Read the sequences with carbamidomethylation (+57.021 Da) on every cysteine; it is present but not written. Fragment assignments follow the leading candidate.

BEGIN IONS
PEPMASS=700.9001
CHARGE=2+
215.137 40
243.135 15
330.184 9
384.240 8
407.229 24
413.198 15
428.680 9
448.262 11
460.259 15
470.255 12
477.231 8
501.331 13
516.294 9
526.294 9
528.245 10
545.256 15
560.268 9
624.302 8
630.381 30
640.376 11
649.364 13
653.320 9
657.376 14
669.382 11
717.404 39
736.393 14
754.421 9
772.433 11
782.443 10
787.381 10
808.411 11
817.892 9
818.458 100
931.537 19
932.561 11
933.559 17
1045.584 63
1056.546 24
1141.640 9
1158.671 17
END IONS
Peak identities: 501.331 = y4 | 630.381 = y5 +E | 717.404 = y6 +S | 818.458 = y7 +T | 931.537 = y8 +L | 1045.584 = y9 +N | 1158.671 = y10 +L | 243.135 = b2 +EI | 470.255 = b4 +LN | 1141.640 = y10-NH3 | 215.137 = a2
Best hit: EILNLTSELLQK
Posterior probability: 0.99
Error: -4.7 ppm
Explained intensity: 51%
Cleavages seen: 7 of 11
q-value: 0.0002
Protein: Actin-histidine N-methyltransferase (Setd3, Q91WC0)
Precursor neutral mass: 1399.786 Da
Residues whose order the peaks leave open: E1-I2, L9-K12

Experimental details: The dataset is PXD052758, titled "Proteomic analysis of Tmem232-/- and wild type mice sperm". The sample originates from Mus musculus. Sample conditions: material: sperm from caudal epididymis; time: 8 weeks old; multiplexed genotypes: Tmem232 knockout and wild type. Protein cleavage by trypsin. The mass spectrometer was timsTOF Pro. Multiply charged fragments may be listed at their singly charged m/z, since the data were charge-deconvoluted.